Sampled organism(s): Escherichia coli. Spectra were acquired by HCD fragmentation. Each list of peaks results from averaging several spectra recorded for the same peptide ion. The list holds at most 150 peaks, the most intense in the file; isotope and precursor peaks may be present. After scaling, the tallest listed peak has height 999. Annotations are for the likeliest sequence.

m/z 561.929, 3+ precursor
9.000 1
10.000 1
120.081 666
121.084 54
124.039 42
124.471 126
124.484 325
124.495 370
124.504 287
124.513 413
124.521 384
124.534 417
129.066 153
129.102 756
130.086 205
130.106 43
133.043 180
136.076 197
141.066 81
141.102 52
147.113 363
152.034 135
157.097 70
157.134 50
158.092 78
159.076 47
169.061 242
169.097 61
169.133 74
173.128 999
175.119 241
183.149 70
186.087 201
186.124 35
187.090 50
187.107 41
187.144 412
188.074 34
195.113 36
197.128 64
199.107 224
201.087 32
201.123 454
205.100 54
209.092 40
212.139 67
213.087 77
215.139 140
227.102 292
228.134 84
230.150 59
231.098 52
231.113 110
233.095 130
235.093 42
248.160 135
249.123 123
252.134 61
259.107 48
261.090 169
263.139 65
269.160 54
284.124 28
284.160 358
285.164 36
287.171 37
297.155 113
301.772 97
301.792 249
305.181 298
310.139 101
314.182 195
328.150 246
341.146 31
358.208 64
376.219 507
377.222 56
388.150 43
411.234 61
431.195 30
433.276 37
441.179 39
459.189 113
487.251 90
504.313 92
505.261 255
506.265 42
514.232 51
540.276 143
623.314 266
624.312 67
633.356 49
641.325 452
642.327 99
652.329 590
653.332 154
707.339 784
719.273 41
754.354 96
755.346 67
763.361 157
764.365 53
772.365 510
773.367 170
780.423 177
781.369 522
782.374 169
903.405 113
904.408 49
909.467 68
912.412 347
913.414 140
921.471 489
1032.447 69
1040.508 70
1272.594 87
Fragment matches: 120.081 immonium F, 121.084 immonium F 13C, 129.102 y1-H2O, 130.086 y1-NH3, 130.106 y1-H2O 13C, 147.113 y1, 169.097 b2-NH3, 186.124 b2, 230.150 y2-H2O, 248.160 y2, 287.171 y3-H2O, 297.155 b3-NH3, 305.181 y3, 310.139 internal PET-H2O, 314.182 b3, 328.150 internal PET, 358.208 y4-H2O, 376.219 y4, 377.222 y4 13C, 411.234 b4, 459.189 internal PETM, 487.251 y5-H2O, 505.261 y5, 506.265 y5 13C, 540.276 b5, 623.314 b6-H2O, 624.312 b6-H2O 13C, 641.325 b6, 642.327 b6 13C, 652.329 y6, 653.332 y6 13C, 719.273 internal PETMME, 754.354 b7-H2O, 755.346 b7-H2O 13C, 763.361 y7-H2O, 764.365 y7-H2O 13C, 772.365 b7, 773.367 b7 13C, 781.369 y7, 782.374 y7 13C, 903.405 b8, 904.408 b8 13C, 912.412 y8, 913.414 y8 13C, 1032.447 b9
Candidate sequences:
#1 KGQPETMMEFEAGTK | near certain
Theoretical neutral mass: 1682.7644 Da
Matched intensity: 45%
Cleavages seen: 13 of 14
Residues whose order the peaks leave open: K1-G2